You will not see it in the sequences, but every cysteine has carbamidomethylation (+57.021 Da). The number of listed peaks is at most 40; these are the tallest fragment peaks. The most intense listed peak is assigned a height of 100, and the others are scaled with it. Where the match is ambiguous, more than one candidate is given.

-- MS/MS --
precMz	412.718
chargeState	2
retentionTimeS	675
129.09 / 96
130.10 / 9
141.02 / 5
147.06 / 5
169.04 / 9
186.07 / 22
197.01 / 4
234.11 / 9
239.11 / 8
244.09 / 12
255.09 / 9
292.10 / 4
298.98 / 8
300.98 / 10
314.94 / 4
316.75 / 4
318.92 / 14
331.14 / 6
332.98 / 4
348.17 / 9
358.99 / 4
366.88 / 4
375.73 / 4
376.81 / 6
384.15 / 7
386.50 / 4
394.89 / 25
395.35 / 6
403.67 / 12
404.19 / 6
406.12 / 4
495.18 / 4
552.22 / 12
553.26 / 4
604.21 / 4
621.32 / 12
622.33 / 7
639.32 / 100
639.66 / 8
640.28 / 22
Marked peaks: 639.32 y6, 129.09 y1-18, 186.07 b2, 552.22 y5, 403.67 p-18^2, 621.32 y6-18, 348.17 y3, 169.04 b2-17, 255.09 b3-18, 234.11 y2, 384.15 y7^2, 331.14 y3-17, 147.06 y1, 495.18 y4, 553.26 y5 M+1
ID: GKSGFNSK
Confidence: 99%
Molecular formula: C35H57N11O12 | Intensity explained: 62% | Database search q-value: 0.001

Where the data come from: Sample: Homo sapiens. Protease for the digest: trypsin. Fragmentation was carried out by HCD, with Orbitrap Fusion Lumos as the instrument. Fragment m/z values are accurate only to about 0.5.